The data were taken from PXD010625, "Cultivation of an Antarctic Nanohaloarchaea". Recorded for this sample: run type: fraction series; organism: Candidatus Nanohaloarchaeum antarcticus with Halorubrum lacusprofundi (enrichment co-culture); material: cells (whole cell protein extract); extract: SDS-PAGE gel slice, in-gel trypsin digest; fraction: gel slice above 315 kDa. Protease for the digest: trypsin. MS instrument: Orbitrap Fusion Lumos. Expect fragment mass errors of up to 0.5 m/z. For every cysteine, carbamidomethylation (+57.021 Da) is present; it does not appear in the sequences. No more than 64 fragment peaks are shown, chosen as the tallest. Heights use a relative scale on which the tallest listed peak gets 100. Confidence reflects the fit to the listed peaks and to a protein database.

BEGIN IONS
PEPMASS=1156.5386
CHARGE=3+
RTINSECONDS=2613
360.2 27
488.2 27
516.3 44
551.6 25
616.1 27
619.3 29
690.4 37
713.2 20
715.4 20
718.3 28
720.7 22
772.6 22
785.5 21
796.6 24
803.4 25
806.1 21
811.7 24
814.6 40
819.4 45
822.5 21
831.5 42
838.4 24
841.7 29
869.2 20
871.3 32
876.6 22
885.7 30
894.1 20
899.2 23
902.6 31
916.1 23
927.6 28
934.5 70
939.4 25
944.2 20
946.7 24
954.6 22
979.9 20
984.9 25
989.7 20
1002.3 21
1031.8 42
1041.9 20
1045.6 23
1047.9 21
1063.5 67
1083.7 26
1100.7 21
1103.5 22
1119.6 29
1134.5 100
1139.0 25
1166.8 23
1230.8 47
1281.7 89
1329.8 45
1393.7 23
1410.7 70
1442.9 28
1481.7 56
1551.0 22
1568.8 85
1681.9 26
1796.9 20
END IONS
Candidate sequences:
1. M(ox)VLGVSDIAEAQVLTQDLSAEFAEDEANNDEK (confident, 99%)
Formula: C145H231N37O59S; Backbone bonds with an ion: 21 of 31; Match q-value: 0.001; Measured neutral mass: 3466.594 Da
Interpreted peaks: b3 = 360.2, b5 = 516.3, b12^2 = 616.1, y5 = 619.3, y6 = 690.4, b7 = 718.3, b15^2 = 772.6, y7 = 819.4, b8 = 831.5, y15^2 = 841.7, b17^2 = 894.1, y16^2 = 899.2, b9 = 902.6, y8 = 934.5, y9-H2O = 1045.6, y9 = 1063.5, y20^2 = 1119.6, y10 = 1134.5, b12 = 1230.8, y11 = 1281.7, b13 = 1329.8, y12-NH3 = 1393.7, y12 = 1410.7, b14 = 1442.9, y13 = 1481.7, y14 = 1568.8, y15 = 1681.9, y16 = 1796.9